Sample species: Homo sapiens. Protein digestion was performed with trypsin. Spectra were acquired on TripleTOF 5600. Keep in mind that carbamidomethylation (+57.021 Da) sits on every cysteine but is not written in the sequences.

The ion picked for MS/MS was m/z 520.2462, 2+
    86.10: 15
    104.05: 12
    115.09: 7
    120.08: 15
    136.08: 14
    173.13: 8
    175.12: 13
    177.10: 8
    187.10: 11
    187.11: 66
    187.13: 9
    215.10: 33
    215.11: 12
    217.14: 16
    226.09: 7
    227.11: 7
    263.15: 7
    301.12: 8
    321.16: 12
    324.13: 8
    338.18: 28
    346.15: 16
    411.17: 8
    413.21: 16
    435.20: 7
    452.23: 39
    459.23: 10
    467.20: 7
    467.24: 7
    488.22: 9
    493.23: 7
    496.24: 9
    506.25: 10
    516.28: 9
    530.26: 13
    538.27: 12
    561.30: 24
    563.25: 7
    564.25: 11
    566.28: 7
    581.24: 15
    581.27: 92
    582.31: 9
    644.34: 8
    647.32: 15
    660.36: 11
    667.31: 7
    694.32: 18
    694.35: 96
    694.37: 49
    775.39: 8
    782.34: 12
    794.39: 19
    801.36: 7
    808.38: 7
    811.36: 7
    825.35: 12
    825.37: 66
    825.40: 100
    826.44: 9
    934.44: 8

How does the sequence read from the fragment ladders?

The 2+ precursor at m/z 520.2462 corresponds to a neutral mass of 1038.478 Da.

Series: y; read from: C-terminus; start: water plus a proton (19.018):
y1 175.12: +156.10 = R
y2 338.18: +163.06 = Y
y3 452.23: +114.05 = N
y4 581.27: +129.04 = E
y5 694.35: +113.08 = L/I
y6 825.40: +131.05 = M
Beyond the last y ion, up to the whole peptide (MH+): 214.09 = possibly D + V

b ladder from the N-terminus, baseline proton = 1.007:
b2 215.10: +214.09 = possibly D + V
b3 346.15: +131.05 = M
b4 459.23: +113.08 = L/I

Partial sequence: <gap 214.09>MLENYR. Leu and Ile weigh the same, so both are written L.

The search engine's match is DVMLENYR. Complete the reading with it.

214.09 Da is DV, whose residues add up to 214.095.
Its calculated mass is 1038.480 Da, and the precursor gives 1038.478.

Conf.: firm, 99%
Fragment assignments:
L/I immonium	86.10
M immonium	104.05
Y immonium	136.08
y1	175.12
a2	187.11
b2	215.10
y2-NH3	321.16
y2	338.18
b3	346.15
y6++	413.21
y3-NH3	435.20
y3	452.23
b4	459.23
y4-NH3	564.25
y4	581.27
y5	694.35
y6-NH3	808.38
y6	825.40